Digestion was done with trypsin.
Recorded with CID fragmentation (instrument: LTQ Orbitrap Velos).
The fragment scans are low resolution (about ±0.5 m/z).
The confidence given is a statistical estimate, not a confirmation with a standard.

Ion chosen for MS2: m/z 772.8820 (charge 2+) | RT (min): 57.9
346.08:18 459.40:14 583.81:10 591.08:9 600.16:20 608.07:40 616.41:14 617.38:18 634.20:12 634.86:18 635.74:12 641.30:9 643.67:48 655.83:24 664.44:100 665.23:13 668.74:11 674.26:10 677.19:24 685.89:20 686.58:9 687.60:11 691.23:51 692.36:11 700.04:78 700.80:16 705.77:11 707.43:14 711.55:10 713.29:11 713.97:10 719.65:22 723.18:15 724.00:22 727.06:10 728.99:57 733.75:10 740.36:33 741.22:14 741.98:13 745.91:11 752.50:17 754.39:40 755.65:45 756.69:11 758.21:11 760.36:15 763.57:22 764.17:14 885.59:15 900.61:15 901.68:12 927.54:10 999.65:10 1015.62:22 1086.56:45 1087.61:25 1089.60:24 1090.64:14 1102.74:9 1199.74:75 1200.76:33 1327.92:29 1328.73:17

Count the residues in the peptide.
15 residues.

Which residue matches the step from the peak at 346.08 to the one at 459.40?
Observed 113.32, residue mass 113.08, matched to leucine or isoleucine (L/I).

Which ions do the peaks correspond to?
346.08 = y(4), 459.40 = y(5), 700.04 = b(13)++, 764.17 = p-H2O++, 900.61 = b(8), 1015.62 = b(9), 1086.56 = b(10), 1087.61 = b(10) M+1, 1102.74 = y(11), 1199.74 = b(11), 1200.76 = b(11) M+1, 1327.92 = b(12), 1328.73 = b(12) M+1

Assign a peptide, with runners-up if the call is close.
LSELDDRADALQAGA [0.98]